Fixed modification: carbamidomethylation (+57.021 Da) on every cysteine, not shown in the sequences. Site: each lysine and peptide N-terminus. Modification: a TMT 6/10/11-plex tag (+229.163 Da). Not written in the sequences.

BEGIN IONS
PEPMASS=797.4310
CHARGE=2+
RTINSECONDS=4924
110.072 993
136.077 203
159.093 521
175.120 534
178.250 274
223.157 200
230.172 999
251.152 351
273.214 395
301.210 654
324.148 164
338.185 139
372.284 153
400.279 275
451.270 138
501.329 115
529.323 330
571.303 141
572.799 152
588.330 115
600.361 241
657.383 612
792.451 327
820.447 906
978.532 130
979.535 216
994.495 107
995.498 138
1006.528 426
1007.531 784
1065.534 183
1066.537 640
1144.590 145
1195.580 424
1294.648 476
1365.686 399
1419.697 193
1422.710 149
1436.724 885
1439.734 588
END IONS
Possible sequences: {"AVEAGYWHLYR": "almost certain, 99%"}
Theoretical neutral mass: 1592.8303 Da | Precursor mass error: +10.8 ppm | Share of listed intensity explained: 63% | Backbone bonds with an ion: 10 of 10 | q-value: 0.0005 | Measured neutral mass: 1592.847 Da | Order taken from the database: none
Labelled peaks: 110.072: imm. H, 136.077: imm. Y, 159.093: imm. W, 175.120: y1, 223.157: int. HL-CO, 230.172: intact tag, 251.152: int. HL, 273.214: a1, 301.210: b1, 324.148: int. WH, 338.185: y2, 372.284: a2, 400.279: b2, 451.270: y3, 501.329: a3, 529.323: b3, 571.303: y4-NH3, 588.330: y4, 600.361: b4, 657.383: b5, 792.451: a6, 820.447: b6, 978.532: a7, 994.495: y7, 1006.528: b7, 1065.534: y8

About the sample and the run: Species of origin: Desulfitobacterium hafniense DCB-2. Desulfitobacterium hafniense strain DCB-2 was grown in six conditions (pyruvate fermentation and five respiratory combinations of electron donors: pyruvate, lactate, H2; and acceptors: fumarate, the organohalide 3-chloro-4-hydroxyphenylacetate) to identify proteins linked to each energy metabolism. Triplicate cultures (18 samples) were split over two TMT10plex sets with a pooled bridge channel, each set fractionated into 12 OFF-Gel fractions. The sample: strain: DCB-2; material: cells; extract: OFF-Gel peptide fraction; fraction: 09. The peptides come from proteins digested with trypsin. Recorded with HCD fragmentation (instrument: Orbitrap Fusion Lumos).